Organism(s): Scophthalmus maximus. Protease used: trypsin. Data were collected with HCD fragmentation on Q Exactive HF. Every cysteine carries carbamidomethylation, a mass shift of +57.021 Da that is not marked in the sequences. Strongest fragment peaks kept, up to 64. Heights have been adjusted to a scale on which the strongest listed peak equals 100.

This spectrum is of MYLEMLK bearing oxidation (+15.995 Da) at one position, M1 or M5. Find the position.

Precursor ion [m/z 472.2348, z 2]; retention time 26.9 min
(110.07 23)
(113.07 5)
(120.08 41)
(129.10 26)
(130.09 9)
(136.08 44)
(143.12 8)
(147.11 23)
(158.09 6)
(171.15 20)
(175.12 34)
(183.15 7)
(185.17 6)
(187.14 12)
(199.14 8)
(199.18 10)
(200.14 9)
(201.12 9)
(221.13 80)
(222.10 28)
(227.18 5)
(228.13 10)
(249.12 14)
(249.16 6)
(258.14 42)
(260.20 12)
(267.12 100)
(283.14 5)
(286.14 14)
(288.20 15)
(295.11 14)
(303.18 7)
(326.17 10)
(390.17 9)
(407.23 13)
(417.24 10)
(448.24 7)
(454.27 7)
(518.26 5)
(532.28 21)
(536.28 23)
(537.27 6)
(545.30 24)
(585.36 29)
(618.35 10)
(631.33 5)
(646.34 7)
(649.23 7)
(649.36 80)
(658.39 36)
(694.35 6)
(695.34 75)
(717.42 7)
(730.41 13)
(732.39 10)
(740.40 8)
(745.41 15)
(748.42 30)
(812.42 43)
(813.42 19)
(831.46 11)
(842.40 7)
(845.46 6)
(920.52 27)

Ion(s) y4+ at 536.28, y5+ at 649.36 and y6+ at 812.42: match for M5, no match for M1. Site assignment: M5 (MYLEM[+15.9949]LK).

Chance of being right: 99%
Annotated peaks:
| m/z | ion |
|---|---|
| 129.10 | y1-H2O+ |
| 130.09 | y1-NH3+ |
| 136.08 | Imm-Y |
| 147.11 | y1+ |
| 260.20 | y2+ |
| 267.12 | a2+ |
| 295.11 | b2+ |
| 390.17 | internal-LEM[+15.9949] |
| 407.23 | y3+ |
| 518.26 | y4-H2O+ |
| 536.28 | y4+ |
| 585.36 | y5-CH4SO+ |
| 649.36 | y5+ |
| 748.42 | y6-CH4SO+ |
| 812.42 | y6+ |